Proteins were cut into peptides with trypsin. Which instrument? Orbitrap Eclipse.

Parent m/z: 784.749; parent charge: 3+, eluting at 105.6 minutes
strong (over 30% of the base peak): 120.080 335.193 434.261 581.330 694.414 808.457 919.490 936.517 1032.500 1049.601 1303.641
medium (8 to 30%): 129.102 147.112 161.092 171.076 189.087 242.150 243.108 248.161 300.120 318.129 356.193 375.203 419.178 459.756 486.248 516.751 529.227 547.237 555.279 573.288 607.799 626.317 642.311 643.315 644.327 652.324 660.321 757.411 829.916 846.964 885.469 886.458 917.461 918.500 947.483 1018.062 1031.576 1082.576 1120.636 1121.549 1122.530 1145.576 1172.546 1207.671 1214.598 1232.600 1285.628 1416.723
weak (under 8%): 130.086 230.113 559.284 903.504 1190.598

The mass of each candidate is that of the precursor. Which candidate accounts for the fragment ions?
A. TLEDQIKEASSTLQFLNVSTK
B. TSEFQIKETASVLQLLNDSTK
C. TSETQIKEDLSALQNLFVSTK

C (TSETQIKEDLSALQNLFVSTK).

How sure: 99%
Peak labels:
120.08: imm F
129.10: y1-H2O
130.09: y1-NH3
147.11: y1
161.09: a2
171.08: b2-H2O
189.09: b2
230.11: int(TQ)
242.15: int(QI)
243.11: int(QN)
248.16: y2
300.12: b3-H2O
318.13: b3
335.19: y3
356.19: int(LQN)
375.20: int(NLF)
419.18: b4
434.26: y4
459.76: y8-H2O^2+
516.75: b9^2+
529.23: b5-H2O
547.24: b5
573.29: b10^2+
581.33: y5
607.80: b11-H2O^2+
642.31: b6-H2O
643.32: b12-H2O^2+
652.32: b12^2+
660.32: b6
694.41: y6
808.46: y7
829.92: b15^2+
846.96: y15^2+
886.46: b16^2+
903.50: y16^2+
917.46: b8
918.50: y8-H2O
919.49: y8-NH3
936.52: y8
1018.06: y18^2+
1049.60: y9
1082.58: y19^2+
1120.64: y10
1145.58: b10
1207.67: y11
1214.60: b11-H2O
1232.60: b11
1285.63: b12-H2O
1303.64: b12
1416.72: b13